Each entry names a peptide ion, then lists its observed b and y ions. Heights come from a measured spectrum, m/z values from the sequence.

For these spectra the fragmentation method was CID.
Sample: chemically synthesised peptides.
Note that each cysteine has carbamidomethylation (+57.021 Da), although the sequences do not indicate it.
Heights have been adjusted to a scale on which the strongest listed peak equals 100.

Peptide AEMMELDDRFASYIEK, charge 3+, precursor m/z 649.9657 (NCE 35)
201.087	4	b2
332.127	3	b3
463.168	1	b4
546.228	2	b9++
564.788	7	y9++
592.211	1	b5
619.763	2	b10++
622.301	6	y10++
639.335	2	y5
678.843	9	y11++
705.295	1	b6
710.372	2	y6
743.365	20	y12++
808.885	33	y13++
820.322	1	b7
857.440	2	y7
874.405	100	y14++
938.926	1	y15++

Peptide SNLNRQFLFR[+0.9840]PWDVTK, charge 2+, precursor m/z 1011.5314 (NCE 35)
347.229	13	y3
462.256	6	y4
585.310	5	b5
648.335	4	y5
655.351	1	y10++
713.369	7	b6
745.388	100	y6
797.430	5	y12++
838.421	2	b13++
860.437	13	b7
902.473	8	y7
938.479	10	b15++
968.015	3	y15++
973.521	15	b8
1049.542	2	y8
1120.590	28	b9
1162.625	3	y9
1277.675	45	b10
1309.694	1	y10
1560.807	4	b12
1675.834	11	b13
1774.902	2	b14

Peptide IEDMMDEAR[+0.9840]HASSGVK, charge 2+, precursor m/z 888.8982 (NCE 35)
358.161	3	b3
390.235	1	y4
477.267	4	y5
489.201	1	b4
548.304	7	y6
620.242	2	b5
644.801	1	y12++
685.363	100	y7
710.321	6	y13++
735.269	5	b6
766.311	1	b14++
767.835	9	y14++
815.845	2	b15++
842.448	4	y8
864.311	6	b7
913.485	4	y9
935.349	14	b8
1042.528	4	y10
1092.434	1	b9
1157.555	6	y11
1229.493	1	b10
1288.595	3	y12
1300.530	3	b11
1630.684	3	b15

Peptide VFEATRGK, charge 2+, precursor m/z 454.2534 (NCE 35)
147.113	2	y1
204.134	2	y2
247.144	30	b2
331.185	10	y6++
352.690	1	b6++
360.235	4	y3
376.187	11	b3
381.201	1	b7++
404.719	48	y7++
447.224	4	b4
461.283	11	y4
532.320	38	y5
661.363	100	y6
704.373	4	b6
761.394	4	b7
808.431	9	y7